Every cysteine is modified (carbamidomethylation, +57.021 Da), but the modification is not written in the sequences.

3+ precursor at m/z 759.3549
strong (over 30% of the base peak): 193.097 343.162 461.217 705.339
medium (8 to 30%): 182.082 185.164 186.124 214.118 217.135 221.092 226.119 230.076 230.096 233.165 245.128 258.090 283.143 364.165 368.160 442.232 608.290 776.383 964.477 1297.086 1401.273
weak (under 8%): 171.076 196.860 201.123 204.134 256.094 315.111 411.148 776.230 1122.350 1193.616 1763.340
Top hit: GYFLGNDGKSCLSTAPFPCGK
Est. probability: 90%
Alternatives: none
Molecular formula: C100H150N26O31S2; Precursor mass error: +1.2 ppm; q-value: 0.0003; Residues whose order the peaks leave open: G1-Y2, L4-T14, G20-K21
Interpreted peaks: 204.134 -> y2 | 364.165 -> y3 | 461.217 -> y4 | 608.290 -> y5 | 705.339 -> y6 | 776.383 -> y7 | 221.092 -> b2 | 368.160 -> b3 | 186.124 -> y2-H2O | 193.097 -> a2 | 201.123 -> int(LS) | 217.135 -> int(PF-CO) | 230.076 -> int(ND) | 230.096 -> int(PC-CO) | 245.128 -> int(PF) | 258.090 -> int(PC) | 315.111 -> int(PCG)

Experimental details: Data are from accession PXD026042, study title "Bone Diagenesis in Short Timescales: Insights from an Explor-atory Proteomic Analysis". Taxonomy: Rattus rattus. Sample details: material: limb bone; extract: acid-insoluble guanidine hydrochloride extract. For digestion, trypsin was used. Analysis was carried out on Q Exactive HF.